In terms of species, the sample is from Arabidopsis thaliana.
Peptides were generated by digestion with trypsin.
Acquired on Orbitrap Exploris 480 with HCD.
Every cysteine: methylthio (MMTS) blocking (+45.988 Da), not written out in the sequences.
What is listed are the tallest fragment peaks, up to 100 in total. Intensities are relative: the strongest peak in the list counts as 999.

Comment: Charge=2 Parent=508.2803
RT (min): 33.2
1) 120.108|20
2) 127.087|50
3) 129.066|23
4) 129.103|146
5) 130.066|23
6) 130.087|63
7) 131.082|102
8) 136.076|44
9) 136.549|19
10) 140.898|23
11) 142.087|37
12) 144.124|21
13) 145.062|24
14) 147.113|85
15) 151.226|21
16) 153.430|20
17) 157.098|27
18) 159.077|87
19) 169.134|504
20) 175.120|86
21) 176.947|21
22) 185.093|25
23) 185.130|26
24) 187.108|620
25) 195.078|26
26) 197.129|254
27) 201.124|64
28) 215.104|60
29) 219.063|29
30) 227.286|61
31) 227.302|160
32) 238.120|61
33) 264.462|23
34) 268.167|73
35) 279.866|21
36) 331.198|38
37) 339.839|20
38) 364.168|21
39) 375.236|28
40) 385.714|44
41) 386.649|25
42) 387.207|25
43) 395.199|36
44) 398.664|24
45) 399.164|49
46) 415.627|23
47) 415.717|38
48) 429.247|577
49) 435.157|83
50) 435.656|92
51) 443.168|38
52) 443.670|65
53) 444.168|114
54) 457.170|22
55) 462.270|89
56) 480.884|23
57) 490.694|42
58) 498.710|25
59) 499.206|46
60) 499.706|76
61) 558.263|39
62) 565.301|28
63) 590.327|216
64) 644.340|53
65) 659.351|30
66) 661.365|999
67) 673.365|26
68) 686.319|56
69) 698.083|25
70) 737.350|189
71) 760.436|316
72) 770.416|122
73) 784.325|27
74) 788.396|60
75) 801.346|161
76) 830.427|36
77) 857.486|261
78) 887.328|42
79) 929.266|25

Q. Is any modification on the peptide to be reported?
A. No, there is none to report.

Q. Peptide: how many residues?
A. Residues: 10.

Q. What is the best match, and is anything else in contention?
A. ASPVAQSSIR (confidence 0.99)

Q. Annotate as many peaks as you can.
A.
a2	131.082
b2	159.077
y1	175.120
b3-H2O	238.120
int(PVA)	268.167
y3	375.236
y8++	429.247
y4	462.270
y5	590.327
y6-NH3	644.340
y6	661.365
y7	760.436
y8	857.486